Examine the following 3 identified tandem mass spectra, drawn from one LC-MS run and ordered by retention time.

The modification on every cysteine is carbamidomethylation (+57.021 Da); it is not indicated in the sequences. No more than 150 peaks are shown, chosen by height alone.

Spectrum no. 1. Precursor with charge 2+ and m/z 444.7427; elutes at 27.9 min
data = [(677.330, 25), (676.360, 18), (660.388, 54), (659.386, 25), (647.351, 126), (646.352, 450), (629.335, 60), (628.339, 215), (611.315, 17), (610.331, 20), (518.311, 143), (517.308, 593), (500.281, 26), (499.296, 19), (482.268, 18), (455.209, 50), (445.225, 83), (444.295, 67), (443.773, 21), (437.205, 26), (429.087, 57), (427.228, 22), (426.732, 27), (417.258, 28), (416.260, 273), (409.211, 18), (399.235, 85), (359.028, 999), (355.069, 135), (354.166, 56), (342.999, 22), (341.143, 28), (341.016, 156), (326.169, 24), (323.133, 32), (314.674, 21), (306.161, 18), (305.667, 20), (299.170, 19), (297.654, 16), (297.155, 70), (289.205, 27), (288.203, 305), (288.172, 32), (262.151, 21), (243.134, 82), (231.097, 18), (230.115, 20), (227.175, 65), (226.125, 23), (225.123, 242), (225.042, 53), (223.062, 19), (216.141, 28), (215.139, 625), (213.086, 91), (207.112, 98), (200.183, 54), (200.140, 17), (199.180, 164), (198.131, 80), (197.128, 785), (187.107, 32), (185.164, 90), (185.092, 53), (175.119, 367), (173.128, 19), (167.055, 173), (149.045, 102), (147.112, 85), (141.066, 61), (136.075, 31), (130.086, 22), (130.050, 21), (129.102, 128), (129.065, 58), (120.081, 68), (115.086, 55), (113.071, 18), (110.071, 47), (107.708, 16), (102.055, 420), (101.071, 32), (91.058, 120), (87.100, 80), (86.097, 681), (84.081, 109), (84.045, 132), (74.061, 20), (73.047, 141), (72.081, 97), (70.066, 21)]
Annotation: y1 +R (175.119), y2 +L (288.203), y3 +Q (416.260), y4 +T (517.308), y5 +E (646.352), b2 +EL (243.134), y3-NH3 (399.235), y4-H2O (499.296), y4-NH3 (500.281), y5-H2O (628.339), y5-H2O++ (314.674), b2-H2O (225.123), b3-H2O (354.166), b4-H2O (455.209), a1 (102.055), a2 (215.139), internal ET-H2O (213.086), internal TQ (230.115), internal ET (231.097), Imm-T (74.061), Imm-E-H2O (84.045), Imm-L/I (86.097), Imm-Q (101.071), Imm-L/I isotope (87.100), a2 isotope (216.141), b2-H2O isotope (226.125), y2 isotope (289.205), y4 isotope (518.311), y5 isotope (647.351)
Proposed sequence: ELETQLR (0.99)
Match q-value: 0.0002

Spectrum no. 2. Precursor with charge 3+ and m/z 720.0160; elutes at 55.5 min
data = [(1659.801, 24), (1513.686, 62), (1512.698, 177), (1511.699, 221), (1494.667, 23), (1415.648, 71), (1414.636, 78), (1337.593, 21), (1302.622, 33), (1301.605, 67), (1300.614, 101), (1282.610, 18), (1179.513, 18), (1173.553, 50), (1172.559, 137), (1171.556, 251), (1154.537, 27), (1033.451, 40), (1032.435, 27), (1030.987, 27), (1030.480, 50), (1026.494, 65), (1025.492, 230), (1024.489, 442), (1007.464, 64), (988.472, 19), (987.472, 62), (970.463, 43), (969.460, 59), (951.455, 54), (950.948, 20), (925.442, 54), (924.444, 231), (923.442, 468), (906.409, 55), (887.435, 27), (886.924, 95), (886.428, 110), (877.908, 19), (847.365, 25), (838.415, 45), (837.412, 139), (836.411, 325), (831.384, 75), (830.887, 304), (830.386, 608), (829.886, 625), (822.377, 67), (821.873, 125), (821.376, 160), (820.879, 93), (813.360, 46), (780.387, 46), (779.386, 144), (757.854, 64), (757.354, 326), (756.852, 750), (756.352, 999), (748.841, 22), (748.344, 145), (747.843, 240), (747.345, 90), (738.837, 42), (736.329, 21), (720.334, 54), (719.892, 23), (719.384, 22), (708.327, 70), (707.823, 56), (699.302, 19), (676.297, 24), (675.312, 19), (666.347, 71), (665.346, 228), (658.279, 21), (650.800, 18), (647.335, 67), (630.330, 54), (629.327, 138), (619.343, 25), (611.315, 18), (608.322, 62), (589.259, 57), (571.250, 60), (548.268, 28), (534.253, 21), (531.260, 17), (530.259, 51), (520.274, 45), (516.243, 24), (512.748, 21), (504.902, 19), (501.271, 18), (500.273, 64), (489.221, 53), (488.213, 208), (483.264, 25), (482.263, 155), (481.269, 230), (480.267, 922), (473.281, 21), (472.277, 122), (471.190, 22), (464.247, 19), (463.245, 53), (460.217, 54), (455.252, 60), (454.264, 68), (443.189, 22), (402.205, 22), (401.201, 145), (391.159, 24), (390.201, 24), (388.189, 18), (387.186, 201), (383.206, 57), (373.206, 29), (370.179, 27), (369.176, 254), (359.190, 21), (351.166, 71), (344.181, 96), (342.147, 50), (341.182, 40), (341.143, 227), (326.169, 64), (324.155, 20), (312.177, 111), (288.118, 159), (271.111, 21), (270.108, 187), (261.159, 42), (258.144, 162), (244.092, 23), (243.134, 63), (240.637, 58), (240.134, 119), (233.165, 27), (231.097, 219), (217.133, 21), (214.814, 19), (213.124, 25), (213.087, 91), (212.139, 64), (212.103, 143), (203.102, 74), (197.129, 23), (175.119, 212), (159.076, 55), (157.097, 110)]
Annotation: y1 +R (175.119), y2 +H (312.177), y4 +PA (480.267), y5 +Q (608.322), y6 +G (665.346), y7 +N (779.386), y7++ (390.201), y8 +G (836.411), y9 +S (923.442), y10 +T (1024.489), y10++ (512.748), y11 +F (1171.556), y12++ +E (650.800), y13 +N (1414.636), y13++ (707.823), y14 +P (1511.699), y14++ (756.352), y15++ +F (829.886), y16++ +I (886.428), y17++ +E (950.948), b2 +VG (157.097), b3 +T (258.144), b4 +E (387.186), b5 +I (500.273), b6 +F (647.335), b9 +PNE (987.472), y4-NH3 (463.245), y9-NH3 (906.409), y10-NH3 (1007.464), y11-NH3 (1154.537), y14-NH3 (1494.667), y14-H2O++ (747.345), y14-NH3++ (747.843), y15-H2O++ (820.879), y15-NH3++ (821.376), y16-NH3++ (877.908), b3-H2O (240.134), b4-H2O (369.176), b5-H2O (482.263), b6-H2O (629.327), b9-H2O (969.460), a4 (359.190), a5 (472.277), a6 (619.343), internal GT (159.076), internal TE-CO (203.102), internal PN (212.103), internal TE-H2O (213.087), internal TE (231.097), internal IF-CO (233.165), internal EI (243.134), internal NE (244.092), internal IF (261.159), internal GTE-H2O (270.108), internal GTE (288.118), internal TEI-H2O (326.169), internal PNE (341.143), internal TEI (344.181), internal NEF (391.159), internal GTEI (401.201), internal FPNE (488.213), internal PNEFT (589.259), internal PNEFTS (676.297), internal GTE-H2O isotope (271.111), internal PNE isotope (342.147), b4-H2O isotope (370.179), b4 isotope (388.189), internal GTEI isotope (402.205), y4-NH3 isotope (464.247), a5 isotope (473.281), y4 isotope (481.269), b5-H2O isotope (483.264), internal FPNE isotope (489.221), b5 isotope (501.271), b6-H2O isotope (630.330), y6 isotope (666.347), y13++ isotope (708.327), y14-NH3++ isotope (748.344), y14-NH3++ 2nd isotope (748.841), y14++ isotope (756.852), y14++ 2nd isotope (757.354), y14++ 3rd isotope (757.854), y7 isotope (780.387), y15-NH3++ isotope (821.873), y15-NH3++ 2nd isotope (822.377), y15++ isotope (830.386), y15++ 2nd isotope (830.887), y15++ 3rd isotope (831.384), y8 isotope (837.412), y8 2nd isotope (838.415), y16++ isotope (886.924), y9 isotope (924.444), y9 2nd isotope (925.442), b9-H2O isotope (970.463), b9 isotope (988.472), y10 isotope (1025.492), y10 2nd isotope (1026.494), y11 isotope (1172.559), y11 2nd isotope (1173.553), y13 isotope (1415.648), y14 isotope (1512.698)
Proposed sequence: VGTEIFPNEFTSGNGQPAHR (0.99)
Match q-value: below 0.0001

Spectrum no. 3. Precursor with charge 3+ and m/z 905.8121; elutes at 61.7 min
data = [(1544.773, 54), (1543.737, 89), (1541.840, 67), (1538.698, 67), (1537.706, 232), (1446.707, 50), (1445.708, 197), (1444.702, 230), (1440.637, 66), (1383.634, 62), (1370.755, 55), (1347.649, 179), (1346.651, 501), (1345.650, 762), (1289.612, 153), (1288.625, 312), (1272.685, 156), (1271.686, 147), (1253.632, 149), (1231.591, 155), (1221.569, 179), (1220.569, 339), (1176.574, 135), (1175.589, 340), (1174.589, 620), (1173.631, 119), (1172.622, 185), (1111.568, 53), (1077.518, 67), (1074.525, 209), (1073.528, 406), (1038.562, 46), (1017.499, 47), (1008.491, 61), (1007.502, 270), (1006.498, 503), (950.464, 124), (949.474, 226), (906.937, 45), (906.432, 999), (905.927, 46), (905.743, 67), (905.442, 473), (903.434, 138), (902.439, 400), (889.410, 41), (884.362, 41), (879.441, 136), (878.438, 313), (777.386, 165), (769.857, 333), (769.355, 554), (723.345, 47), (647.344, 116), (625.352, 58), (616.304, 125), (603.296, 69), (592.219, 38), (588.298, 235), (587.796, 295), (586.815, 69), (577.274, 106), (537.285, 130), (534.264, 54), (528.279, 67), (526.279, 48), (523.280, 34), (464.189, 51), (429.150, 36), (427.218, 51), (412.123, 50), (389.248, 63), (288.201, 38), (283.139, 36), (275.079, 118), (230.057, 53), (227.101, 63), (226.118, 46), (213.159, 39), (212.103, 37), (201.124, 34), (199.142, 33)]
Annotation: y2 +LR (288.201), y3 +T (389.248), y6 +CVE (777.386), y7 +T (878.438), y8 +A (949.474), y9 +G (1006.498), y10 +A (1077.518), y11 +P (1174.589), y11++ (587.796), y12 +G (1231.591), y12++ (616.304), y13 +G (1288.625), y14 +G (1345.650), y15 +V (1444.702), b5 (647.344), b9++ (537.285), b10 +V (1172.622), b10++ (586.815), b11 +V (1271.686), b12 +V (1370.755), b15 +GGG (1541.840), b9-H2O++ (528.279), internal VV (199.142), internal TV (201.124), internal GGP (212.103), internal GPA (226.118), internal PE (227.101), internal GGPA (283.139), internal PETV (427.218), internal KQNY (534.264), internal PETVVV (625.352), y11++ isotope (588.298), y7 isotope (879.441), y9 isotope (1007.502), b10 isotope (1173.631), y11 isotope (1175.589), b11 isotope (1272.685), y14 isotope (1346.651), y14 2nd isotope (1347.649), y15 isotope (1445.708), y15 2nd isotope (1446.707)
Proposed sequence: LKQNYPETVVVVGGGPAGATCVETLR (0.99)
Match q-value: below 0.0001

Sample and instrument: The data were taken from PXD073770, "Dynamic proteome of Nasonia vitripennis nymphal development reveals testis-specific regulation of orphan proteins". Sample: Nasonia vitripennis. The enzyme used for digestion was trypsin. The instrument was Q Exactive HF.